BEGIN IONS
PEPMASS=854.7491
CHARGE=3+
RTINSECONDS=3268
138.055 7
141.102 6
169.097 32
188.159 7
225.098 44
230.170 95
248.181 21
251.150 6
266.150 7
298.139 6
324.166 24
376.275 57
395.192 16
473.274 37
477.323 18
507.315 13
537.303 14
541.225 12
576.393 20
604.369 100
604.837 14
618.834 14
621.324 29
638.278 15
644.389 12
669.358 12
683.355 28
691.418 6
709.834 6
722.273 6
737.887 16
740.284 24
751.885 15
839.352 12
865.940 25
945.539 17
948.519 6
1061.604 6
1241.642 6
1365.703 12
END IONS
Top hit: SHVEDGDVAGSPAVPPAEQDPMK[+229.1629] - 90%
PTMs: a TMT 6/10/11-plex tag on K23; Matched intensity: 57%; Bonds covered: 9 of 22; Protein's organism: Mus musculus; Stretches of unproven order: S1-H2, E4-D7, A9-V14, P16-D20
Peak labels:
376.275	y1
507.315	y2
604.369	y3
1241.642	y9
621.324	y9++
225.098	b2
324.166	b3
740.284	b7
839.352	b8
709.834	b15++
722.273	b7-H2O
266.150	internal PPA
298.139	internal PAE
395.192	internal PPAE
541.225	internal PAEQD
638.278	internal PPAEQD
230.170	intact tag

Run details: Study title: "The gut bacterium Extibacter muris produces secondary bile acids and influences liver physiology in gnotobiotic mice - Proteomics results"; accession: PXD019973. Species of origin: Mus musculus. Sample conditions: material: liver. Digestion protease: trypsin. Instrument = Q Exactive HF.